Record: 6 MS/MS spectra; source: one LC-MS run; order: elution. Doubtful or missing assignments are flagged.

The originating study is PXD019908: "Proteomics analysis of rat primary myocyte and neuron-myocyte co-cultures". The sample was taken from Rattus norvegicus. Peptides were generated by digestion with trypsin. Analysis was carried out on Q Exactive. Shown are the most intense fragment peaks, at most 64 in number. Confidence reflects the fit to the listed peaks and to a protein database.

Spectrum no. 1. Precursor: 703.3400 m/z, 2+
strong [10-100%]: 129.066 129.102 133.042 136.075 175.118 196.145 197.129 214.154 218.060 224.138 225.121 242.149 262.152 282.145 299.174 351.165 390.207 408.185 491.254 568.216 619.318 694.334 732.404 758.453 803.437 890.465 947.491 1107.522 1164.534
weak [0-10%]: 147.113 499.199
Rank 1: QLGC[Carbamidomethyl]GSALQTQS[Formyl]K
Chance of being right: 70%
Next best: QLGC[Carbamidomethyl]GSALQT[Formyl]QSK (prob. 20%)
Precursor neutral mass: 1404.665 Da
What each peak is for the first candidate: y11 1164.53, a2 214.15, y9 947.49, y6 732.40, y5 619.32, y7 803.44, y4 491.25, prec-H2O(2+) 694.33, y1-H2O 129.10, b3 299.17, y8 890.47, b2 242.15, b2-NH3 225.12, imm C(cam) 133.04, y10 1107.52, b2-H2O 224.14, y3 390.21, GC[Carbamidomethyl] internal 218.06, b3-NH3 282.15, b5-NH3 499.20, y1 147.11

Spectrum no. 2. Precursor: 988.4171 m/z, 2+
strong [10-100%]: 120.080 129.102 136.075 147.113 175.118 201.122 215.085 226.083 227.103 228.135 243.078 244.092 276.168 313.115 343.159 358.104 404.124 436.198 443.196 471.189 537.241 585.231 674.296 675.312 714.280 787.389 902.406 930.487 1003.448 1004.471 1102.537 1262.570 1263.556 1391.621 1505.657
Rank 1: C[Pyro-carbamidomethyl]VDINEC[Carbamidomethyl]VTDLHTC[Carbamidomethyl]TR
Chance of being right: 75%
Next best: anything else (prob. 25%)
Precursor neutral mass: 1974.820 Da
What each peak is: y8 1003.45, y5 674.30, y4 537.24, y6 787.39, b4 471.19, b6 714.28, a4 443.20, y10 1262.57, y9 1102.54, y7 902.41, NE internal 244.09, b3 358.10, VT internal 201.12, y3 436.20, y1 175.12, y12 1505.66, y11 1391.62, b2 243.08, a2 215.09, b5 585.23, NEC[Carbamidomethyl] internal 404.12, y2 276.17, NE-H2O internal 226.08, IN internal 228.14, DIN internal 343.16

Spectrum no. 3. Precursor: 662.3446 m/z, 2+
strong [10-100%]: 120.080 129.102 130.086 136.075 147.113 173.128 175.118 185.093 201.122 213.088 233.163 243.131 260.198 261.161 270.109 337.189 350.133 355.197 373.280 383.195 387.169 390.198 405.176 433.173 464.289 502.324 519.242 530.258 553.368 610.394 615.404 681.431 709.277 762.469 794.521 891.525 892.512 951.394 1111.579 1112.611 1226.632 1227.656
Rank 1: PDGYEFLEILK
Chance of being right: 99%
Modifications: none
Calculated monoisotopic mass: 1322.6758 Da
Bonds covered: 10 of 10
Precursor neutral mass: 1322.675 Da
What each peak is: y1 147.11, b2 213.09, a2 185.09, b3 270.11, imm F 120.08, y1-H2O 129.10, imm Y 136.08, y1-NH3 130.09, a4 405.18, y2 260.20, y3 373.28, y10 1226.63, GYE internal 350.13, b6 709.28, b8 951.39, y6 762.47, FL internal 261.16, y4 502.32, FL-CO internal 233.16, y7 891.53, b4 433.17, y5 615.40, EFLE internal 519.24

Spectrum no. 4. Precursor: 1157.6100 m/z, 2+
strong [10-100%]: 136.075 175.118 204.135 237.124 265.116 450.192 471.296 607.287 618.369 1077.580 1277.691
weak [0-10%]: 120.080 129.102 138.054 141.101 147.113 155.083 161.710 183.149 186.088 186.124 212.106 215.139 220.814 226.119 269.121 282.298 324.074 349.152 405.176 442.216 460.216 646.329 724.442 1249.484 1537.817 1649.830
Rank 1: TYGQTLLC[Carbamidomethyl]VSLPFSQFPGIGK isolated at M+1
Chance of being right: 90%
Modifications: carbamidomethylation on C8
Calculated monoisotopic mass: 2312.1875 Da
Bonds covered: 8 of 20
Precursor neutral mass: 2313.205 Da (M+1 peak)
What each peak is: y5 471.30, y10 1077.58, y12 1277.69, y2 204.14, a2 237.12, b2 265.12, imm Y 136.08, b4 450.19, PFSQF internal 607.29, y6 618.37, GQ internal 186.09, y1-H2O 129.10, y1 147.11, TL internal 215.14, b6-H2O 646.33, PG internal 155.08, y2-H2O 186.12, YGQ internal 349.15, imm F 120.08

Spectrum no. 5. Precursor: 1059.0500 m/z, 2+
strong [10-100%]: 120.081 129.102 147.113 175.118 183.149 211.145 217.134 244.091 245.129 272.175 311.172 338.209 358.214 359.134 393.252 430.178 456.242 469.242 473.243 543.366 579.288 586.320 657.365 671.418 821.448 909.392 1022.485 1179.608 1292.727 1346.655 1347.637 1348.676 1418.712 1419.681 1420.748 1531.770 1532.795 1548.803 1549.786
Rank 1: LPFLDIAPLDIGGTN[Deamidated]QEFR
Chance of being right: 95%
Modifications: deamidation on N15
Calculated monoisotopic mass: 2116.0841 Da
Bonds covered: 9 of 18
Precursor neutral mass: 2116.085 Da
What each peak is: y12 1347.64, b3 358.21, y4 579.29, b5 586.32, y13 1418.71, imm F 120.08, b2 211.15, y1 175.12, PF internal 245.13, y9 1022.49, a2 183.15, y8 909.39, y14 1531.77, PF-CO internal 217.13, N[Deamidated]Q internal 244.09

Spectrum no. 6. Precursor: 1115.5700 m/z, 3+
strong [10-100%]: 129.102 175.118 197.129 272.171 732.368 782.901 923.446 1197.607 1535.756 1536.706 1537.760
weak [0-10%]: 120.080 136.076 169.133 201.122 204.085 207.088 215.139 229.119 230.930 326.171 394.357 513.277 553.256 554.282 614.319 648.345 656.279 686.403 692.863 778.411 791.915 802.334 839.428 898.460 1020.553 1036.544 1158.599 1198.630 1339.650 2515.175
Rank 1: LTAEQAHFFLHSVTLIPVEEFSAEFVEPR isolated at M+1
Chance of being right: 90%
Modifications: none
Calculated monoisotopic mass: 3342.6925 Da
Bonds covered: 7 of 28
Precursor neutral mass: 3343.688 Da (M+1 peak)
What each peak is: y13 1535.76, y2 272.17, b14-H2O(2+) 782.90, b13-H2O(2+) 732.37, b2-H2O 197.13, y1 175.12, imm F 120.08, b14(2+) 791.92, b2 215.14, b15-H2O(2+) 839.43, b10 1158.60, b6 614.32, PVE internal 326.17, VE internal 229.12